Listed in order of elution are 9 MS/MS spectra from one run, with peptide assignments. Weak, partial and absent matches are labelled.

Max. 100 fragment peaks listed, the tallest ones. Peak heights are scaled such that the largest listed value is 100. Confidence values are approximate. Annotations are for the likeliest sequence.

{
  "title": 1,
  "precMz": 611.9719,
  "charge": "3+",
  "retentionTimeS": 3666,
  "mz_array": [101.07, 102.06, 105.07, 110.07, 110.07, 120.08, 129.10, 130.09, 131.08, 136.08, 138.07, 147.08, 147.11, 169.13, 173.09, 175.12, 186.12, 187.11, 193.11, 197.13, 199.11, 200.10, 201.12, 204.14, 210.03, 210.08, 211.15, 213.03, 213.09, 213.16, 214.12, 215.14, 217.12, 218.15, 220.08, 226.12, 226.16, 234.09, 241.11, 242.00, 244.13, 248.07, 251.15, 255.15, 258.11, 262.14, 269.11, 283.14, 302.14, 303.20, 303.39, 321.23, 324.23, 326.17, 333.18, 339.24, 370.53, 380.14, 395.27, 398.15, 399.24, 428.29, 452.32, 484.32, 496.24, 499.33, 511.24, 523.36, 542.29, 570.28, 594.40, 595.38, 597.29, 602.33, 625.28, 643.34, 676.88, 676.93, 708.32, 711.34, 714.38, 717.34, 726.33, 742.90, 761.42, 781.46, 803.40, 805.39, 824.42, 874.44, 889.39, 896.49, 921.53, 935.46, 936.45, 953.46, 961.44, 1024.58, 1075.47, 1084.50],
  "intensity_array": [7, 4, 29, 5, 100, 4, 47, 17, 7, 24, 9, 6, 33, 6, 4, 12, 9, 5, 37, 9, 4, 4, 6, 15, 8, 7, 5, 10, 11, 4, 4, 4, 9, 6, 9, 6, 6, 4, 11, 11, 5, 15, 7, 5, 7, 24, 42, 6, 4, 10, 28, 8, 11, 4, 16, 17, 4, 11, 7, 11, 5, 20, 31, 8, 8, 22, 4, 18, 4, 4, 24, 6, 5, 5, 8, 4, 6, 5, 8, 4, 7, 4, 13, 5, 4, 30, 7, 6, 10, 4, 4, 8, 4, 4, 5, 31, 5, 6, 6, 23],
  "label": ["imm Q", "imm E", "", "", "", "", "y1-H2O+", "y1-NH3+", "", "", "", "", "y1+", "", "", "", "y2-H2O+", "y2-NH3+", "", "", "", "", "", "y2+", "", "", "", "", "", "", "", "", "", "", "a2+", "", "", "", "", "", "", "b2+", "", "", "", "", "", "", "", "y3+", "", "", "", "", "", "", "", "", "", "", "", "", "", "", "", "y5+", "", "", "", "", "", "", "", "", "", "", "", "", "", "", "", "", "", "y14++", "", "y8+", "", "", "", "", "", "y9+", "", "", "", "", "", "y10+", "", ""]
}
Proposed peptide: SC[+57.0215]TAEIM[+15.9949]KDPGQPVVGK picked at isotope +1 (secure)
Precursor neutral mass: 1832.894 Da (M+1 peak)
Order not shown by the fragments: S1-C2, A4-M7, P10-Q12, P13-V14

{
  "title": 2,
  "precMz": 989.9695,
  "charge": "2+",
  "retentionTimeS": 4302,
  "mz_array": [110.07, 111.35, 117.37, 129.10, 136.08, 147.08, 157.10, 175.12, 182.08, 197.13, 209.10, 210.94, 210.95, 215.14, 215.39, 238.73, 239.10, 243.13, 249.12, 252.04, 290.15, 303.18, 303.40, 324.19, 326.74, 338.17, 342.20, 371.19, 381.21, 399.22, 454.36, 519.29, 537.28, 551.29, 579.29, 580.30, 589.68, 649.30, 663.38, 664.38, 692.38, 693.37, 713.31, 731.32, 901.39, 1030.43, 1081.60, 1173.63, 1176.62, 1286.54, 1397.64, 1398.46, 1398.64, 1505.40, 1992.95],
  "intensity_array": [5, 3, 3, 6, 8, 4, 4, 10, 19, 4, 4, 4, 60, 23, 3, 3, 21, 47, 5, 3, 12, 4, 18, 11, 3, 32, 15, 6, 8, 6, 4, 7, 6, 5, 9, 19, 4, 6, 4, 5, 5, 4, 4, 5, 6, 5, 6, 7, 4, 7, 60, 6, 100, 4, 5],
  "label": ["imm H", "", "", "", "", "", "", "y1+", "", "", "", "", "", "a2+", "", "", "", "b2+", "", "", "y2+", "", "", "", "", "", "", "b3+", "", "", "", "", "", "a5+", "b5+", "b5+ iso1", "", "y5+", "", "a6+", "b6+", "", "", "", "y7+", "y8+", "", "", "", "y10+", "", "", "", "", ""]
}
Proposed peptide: LEQAHLQQEHDMLDDR picked at isotope +1 (probable)
Precursor neutral mass: 1977.924 Da (M+1 peak)
Order not shown by the fragments: L1-E2, A4-H5, H10-D11, M12-D14

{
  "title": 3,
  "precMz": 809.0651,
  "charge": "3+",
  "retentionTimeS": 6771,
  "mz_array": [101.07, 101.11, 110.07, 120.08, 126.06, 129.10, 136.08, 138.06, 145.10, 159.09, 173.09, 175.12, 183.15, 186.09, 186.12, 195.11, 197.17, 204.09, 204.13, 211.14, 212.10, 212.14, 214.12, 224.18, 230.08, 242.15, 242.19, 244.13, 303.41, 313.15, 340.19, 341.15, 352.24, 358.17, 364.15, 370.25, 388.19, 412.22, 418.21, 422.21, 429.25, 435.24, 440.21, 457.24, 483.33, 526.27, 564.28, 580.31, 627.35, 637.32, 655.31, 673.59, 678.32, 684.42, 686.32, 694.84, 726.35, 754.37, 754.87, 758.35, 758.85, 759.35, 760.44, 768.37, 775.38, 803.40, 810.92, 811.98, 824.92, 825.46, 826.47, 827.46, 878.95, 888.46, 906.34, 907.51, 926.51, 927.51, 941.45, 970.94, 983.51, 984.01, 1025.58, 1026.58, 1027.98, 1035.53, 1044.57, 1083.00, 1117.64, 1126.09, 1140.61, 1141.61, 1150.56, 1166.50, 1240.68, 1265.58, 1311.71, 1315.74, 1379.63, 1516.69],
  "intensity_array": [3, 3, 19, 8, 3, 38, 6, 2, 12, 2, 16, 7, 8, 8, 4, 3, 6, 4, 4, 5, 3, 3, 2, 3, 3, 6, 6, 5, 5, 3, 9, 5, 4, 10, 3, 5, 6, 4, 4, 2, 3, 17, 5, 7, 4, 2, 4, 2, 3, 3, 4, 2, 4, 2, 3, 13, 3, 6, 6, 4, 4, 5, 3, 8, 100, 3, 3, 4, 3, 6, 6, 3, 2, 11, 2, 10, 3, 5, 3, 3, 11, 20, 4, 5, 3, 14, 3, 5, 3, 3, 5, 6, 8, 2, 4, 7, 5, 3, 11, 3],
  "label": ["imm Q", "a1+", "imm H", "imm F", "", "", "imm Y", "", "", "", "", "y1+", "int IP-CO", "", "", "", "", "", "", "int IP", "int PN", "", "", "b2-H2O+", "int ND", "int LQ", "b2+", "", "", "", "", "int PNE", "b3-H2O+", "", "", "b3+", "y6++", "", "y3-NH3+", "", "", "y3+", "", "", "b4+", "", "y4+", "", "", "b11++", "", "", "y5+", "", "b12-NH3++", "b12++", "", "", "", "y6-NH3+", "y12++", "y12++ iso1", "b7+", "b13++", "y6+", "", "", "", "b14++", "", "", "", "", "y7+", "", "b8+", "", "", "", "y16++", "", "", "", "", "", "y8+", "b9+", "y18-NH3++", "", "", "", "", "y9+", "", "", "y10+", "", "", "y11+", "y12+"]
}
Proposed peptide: KLQLGGYFHNDDFIPNEPYR picked at isotope +2 (probable)
Precursor neutral mass: 2424.173 Da (M+2 peak)
Order not shown by the fragments: K1-L2, G5-Y7, P18-Y19

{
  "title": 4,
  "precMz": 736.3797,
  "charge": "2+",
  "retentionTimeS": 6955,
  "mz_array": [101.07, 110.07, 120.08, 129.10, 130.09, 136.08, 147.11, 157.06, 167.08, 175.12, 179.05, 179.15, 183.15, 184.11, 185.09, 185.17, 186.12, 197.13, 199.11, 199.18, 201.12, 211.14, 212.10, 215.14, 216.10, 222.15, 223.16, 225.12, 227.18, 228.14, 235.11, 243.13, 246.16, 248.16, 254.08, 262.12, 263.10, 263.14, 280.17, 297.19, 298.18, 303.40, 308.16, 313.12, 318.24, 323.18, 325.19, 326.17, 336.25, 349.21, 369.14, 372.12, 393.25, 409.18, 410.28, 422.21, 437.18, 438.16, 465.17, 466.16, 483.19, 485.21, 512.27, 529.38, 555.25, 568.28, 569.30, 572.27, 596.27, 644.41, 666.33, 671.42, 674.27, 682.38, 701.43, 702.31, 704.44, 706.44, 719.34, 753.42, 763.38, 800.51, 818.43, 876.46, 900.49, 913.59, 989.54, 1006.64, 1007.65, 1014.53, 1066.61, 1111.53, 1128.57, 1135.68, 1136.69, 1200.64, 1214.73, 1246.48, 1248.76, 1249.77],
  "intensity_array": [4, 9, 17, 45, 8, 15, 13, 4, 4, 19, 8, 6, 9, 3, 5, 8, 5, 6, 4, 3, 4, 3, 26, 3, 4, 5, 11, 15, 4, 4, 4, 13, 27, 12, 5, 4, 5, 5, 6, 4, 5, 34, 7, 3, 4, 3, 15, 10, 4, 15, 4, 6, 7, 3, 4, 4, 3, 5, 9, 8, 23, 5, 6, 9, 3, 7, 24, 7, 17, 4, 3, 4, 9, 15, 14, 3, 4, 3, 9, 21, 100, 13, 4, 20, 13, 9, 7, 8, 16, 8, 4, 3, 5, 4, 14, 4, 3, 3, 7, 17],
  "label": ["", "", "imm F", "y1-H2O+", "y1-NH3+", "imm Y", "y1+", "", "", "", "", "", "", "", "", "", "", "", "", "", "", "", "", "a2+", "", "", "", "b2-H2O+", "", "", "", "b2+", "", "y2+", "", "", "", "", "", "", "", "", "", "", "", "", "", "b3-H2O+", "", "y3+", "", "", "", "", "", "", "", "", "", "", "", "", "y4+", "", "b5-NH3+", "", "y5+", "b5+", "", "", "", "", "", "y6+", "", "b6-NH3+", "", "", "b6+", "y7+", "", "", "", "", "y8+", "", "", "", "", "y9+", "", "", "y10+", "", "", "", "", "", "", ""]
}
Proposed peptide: [+27.9949]-LTTNNFALGYTTK (probable)
Precursor neutral mass: 1470.745 Da
Order not shown by the fragments: L1-T2

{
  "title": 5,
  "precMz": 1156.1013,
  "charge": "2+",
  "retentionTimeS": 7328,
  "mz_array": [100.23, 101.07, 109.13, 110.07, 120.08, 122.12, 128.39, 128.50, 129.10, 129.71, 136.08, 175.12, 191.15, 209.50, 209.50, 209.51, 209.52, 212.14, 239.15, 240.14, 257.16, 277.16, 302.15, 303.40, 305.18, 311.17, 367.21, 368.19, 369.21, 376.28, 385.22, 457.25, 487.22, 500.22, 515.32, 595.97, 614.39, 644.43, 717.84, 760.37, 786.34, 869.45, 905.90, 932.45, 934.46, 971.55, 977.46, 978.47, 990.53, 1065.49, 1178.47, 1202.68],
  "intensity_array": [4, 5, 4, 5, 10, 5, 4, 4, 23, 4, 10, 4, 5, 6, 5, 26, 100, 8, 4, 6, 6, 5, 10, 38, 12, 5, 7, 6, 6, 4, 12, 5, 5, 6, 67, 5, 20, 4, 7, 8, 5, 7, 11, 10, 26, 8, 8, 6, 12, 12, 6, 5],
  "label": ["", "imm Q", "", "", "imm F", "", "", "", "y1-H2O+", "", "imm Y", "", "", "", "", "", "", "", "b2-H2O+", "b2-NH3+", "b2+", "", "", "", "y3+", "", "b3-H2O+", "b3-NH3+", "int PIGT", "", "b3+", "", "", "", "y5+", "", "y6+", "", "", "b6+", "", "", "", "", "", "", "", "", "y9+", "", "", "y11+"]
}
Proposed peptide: KQQPYDAYNLVNFDVPIGTK picked at isotope +1 (probable)
Precursor neutral mass: 2310.188 Da (M+1 peak)
Order not shown by the fragments: K1-Q2, P4-D6, A7-N9, L10-V11, N12-D14, P16-I17, G18-K20

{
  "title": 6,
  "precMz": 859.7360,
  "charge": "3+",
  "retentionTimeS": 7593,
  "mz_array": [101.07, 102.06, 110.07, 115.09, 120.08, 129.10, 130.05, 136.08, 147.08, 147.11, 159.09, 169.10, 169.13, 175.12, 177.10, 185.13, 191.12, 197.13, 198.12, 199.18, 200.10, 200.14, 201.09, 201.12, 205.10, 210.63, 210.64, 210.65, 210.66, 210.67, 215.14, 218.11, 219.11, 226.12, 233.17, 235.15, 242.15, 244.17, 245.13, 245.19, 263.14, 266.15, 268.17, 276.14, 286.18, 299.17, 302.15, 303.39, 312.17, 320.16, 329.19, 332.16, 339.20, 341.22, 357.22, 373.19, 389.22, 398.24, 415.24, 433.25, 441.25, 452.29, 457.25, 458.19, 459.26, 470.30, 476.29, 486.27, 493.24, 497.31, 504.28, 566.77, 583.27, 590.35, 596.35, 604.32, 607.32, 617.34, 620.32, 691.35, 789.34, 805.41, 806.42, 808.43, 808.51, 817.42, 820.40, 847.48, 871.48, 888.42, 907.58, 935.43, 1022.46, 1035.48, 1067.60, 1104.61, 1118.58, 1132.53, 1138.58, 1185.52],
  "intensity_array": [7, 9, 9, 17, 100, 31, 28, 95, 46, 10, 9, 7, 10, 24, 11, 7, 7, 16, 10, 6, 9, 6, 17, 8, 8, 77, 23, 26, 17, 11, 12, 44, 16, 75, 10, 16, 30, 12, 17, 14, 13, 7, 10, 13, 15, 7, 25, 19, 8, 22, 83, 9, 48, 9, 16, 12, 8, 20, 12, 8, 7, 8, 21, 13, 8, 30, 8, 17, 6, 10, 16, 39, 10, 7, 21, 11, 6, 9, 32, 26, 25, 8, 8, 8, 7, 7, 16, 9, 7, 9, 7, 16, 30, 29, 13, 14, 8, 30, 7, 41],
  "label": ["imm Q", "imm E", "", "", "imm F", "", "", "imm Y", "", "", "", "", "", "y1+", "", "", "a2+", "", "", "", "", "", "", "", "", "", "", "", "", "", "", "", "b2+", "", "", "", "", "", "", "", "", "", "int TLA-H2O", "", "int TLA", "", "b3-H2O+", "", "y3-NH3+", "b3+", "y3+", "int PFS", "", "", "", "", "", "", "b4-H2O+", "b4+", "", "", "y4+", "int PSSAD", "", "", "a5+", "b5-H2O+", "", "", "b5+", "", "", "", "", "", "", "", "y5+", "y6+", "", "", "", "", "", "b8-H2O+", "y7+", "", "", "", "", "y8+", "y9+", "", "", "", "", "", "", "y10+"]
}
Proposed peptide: AFTLAPFSPSSADVYSDEAYQPGR picked at isotope +1 (probable)
Precursor neutral mass: 2576.186 Da (M+1 peak)
Order not shown by the fragments: A1-F2, P6-V14, P22-G23

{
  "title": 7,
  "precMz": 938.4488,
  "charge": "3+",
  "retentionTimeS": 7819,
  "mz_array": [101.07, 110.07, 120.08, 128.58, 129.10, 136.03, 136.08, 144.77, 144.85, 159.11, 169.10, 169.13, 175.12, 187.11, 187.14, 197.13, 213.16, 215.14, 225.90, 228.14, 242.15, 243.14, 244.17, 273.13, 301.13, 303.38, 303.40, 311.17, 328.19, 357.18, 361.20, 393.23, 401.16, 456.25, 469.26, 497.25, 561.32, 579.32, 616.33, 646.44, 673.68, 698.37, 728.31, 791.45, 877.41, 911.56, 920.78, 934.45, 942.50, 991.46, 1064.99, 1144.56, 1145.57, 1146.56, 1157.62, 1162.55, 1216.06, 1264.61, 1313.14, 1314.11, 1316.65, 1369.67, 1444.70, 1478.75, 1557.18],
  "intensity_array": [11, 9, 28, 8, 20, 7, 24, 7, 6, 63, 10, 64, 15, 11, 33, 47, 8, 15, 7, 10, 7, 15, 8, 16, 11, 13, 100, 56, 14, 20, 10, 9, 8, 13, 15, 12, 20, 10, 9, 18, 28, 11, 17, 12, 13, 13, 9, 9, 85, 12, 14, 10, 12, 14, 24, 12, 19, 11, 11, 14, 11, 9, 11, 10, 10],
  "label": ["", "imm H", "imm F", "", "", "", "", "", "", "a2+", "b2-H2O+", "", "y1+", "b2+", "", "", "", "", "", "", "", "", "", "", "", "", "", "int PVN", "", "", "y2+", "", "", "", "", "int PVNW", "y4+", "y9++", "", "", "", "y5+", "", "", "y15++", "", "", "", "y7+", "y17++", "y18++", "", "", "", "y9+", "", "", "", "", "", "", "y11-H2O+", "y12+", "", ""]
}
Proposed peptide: SVPVNWFDIGHDGDDSKPFHSLWR picked at isotope +2 (uncertain); or SVPVN[+0.9840]WFDIGHDGDDSKPFHSLWR picked at isotope +1 (uncertain)
Precursor neutral mass: 2812.325 Da (M+2 peak)

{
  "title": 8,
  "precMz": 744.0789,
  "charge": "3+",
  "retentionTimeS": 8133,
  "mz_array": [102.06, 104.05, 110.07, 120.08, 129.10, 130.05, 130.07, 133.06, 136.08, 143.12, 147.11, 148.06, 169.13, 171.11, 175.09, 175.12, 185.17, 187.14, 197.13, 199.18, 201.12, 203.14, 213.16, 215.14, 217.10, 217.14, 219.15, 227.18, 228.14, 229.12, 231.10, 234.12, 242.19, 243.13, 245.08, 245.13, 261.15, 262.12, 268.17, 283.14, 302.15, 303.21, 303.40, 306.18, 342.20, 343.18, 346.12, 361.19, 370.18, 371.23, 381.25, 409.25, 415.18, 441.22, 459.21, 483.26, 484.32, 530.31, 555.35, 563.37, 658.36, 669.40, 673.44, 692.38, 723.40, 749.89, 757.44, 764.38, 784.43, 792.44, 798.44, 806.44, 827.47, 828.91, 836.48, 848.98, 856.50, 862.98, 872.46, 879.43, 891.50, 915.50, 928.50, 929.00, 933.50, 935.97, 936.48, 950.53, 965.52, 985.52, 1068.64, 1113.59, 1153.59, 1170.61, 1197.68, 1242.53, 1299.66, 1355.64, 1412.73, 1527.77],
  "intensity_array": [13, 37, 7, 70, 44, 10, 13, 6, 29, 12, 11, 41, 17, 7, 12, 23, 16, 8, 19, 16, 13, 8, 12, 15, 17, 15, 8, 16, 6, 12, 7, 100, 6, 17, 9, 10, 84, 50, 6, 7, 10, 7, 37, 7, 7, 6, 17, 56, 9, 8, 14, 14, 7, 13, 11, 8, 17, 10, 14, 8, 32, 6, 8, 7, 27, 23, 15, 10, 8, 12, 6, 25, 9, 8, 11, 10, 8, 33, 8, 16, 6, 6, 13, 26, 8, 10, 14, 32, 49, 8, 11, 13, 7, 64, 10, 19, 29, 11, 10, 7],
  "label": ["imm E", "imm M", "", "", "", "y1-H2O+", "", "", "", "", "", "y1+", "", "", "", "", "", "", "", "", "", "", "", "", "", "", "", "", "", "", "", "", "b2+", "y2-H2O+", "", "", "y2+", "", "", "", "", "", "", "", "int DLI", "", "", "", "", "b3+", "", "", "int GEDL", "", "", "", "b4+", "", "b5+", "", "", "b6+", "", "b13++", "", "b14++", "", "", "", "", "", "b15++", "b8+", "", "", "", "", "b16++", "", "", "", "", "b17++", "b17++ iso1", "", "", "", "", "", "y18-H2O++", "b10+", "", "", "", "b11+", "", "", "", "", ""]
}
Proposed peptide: KLEIANGTKLEGEDLIMIIE picked at isotope +1 (secure)
Precursor neutral mass: 2229.215 Da (M+1 peak)
Order not shown by the fragments: K1-L2, G7-T8, K9-L10, G12-E13

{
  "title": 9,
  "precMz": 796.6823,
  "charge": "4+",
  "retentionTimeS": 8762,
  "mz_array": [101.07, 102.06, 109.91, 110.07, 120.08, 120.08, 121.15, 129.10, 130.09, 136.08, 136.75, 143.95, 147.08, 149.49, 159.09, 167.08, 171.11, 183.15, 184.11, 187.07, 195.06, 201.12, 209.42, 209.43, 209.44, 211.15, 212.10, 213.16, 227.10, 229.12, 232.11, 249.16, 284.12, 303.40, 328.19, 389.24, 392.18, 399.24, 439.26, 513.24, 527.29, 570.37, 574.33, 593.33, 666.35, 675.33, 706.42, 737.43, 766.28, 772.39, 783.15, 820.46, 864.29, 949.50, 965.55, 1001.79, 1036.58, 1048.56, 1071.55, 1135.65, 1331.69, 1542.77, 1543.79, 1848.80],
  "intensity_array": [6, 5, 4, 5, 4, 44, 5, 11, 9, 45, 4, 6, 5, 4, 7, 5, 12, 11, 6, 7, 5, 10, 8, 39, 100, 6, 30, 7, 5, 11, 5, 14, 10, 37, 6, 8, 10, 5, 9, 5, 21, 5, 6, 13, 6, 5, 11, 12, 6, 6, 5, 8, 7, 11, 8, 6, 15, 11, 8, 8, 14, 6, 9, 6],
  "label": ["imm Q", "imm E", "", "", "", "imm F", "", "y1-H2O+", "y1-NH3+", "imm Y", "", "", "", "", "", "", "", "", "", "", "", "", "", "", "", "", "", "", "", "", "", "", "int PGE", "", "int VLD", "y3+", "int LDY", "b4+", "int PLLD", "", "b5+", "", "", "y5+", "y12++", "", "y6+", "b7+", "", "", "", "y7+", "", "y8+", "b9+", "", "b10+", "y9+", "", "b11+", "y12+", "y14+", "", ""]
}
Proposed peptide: NKGVQPLLDAVLDYLPNPGEVENLGFIEK picked at isotope +2 (probable); or NKGVQPLLDAVLDYLPN[+0.9840]PGEVENLGFIEK picked at isotope +1 (outside chance)
Precursor neutral mass: 3182.700 Da (M+2 peak)
Order not shown by the fragments: N1-V4, P6-L7, L8-D9, L12-L15, P16-N17, P18-E20, G25-F26, I27-K29

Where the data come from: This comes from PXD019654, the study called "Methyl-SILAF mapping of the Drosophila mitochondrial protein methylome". The sample under study is from Drosophila melanogaster. Proteolysis: trypsin. Method used for fragmentation: HCD.